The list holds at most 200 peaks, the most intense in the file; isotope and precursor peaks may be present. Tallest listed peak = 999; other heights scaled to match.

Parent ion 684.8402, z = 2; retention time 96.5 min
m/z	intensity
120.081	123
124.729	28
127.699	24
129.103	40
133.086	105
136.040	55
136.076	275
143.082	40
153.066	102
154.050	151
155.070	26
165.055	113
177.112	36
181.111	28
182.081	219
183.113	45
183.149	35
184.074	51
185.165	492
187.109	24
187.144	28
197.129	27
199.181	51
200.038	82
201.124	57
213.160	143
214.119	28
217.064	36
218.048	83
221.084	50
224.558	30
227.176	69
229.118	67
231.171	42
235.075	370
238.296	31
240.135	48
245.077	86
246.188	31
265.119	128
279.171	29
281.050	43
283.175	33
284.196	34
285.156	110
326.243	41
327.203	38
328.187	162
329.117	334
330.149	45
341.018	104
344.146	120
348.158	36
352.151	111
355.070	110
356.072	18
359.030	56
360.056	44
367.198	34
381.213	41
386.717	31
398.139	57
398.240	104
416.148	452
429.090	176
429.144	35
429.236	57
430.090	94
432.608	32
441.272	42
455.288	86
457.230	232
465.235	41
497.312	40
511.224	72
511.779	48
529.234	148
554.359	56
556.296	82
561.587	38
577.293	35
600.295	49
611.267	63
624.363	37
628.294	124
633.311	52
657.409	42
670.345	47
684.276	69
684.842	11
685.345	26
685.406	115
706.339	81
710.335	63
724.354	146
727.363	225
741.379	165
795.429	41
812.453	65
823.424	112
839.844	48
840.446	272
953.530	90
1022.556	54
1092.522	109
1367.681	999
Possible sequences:
  IVDEVNGLISM(ox)Y [99%]
Mods: oxidation on M11 | Formula: C60H97N13O21S | Calculated monoisotopic mass: 1367.6643 Da | Backbone bonds with an ion: 10 of 11 | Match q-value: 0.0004 | Protein's organism: Homo sapiens | Neutral mass: 1367.666 Da
Fragment ions: 182.081 is y1, 329.117 is y2, 416.148 is y3, 529.234 is y4, 213.160 is b2, 328.187 is b3, 457.230 is b4, 556.296 is b5, 670.345 is b6, 727.363 is b7, 840.446 is b8, 953.530 is b9, 265.119 is y2-CH4SO, 352.151 is y3-CH4SO, 398.139 is y3-H2O, 465.235 is y4-CH4SO, 511.224 is y4-H2O, 1092.522 is y10-CH4SO, 710.335 is b7-NH3, 823.424 is b8-NH3, 1022.556 is b10-H2O, 185.165 is a2, 429.236 is a4, 812.453 is a8, 684.842 is precursor++, 284.196 is internal GLI, 285.156 is internal NGL, 330.149 is internal ISM(ox)-H2O, 344.146 is internal VDE, 348.158 is internal ISM(ox), 398.240 is internal NGLI, 136.076 is Imm-Y

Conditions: Organism: Homo sapiens. Recorded for this sample: material: primary tumor tissue (colon); clinical group: colorectal adenocarcinoma; extract: HLA class I peptides (W6/32 immunoprecipitation). No enzymatic digestion preceded the measurement of these peptides. The instrument in this experiment was Orbitrap Ascend.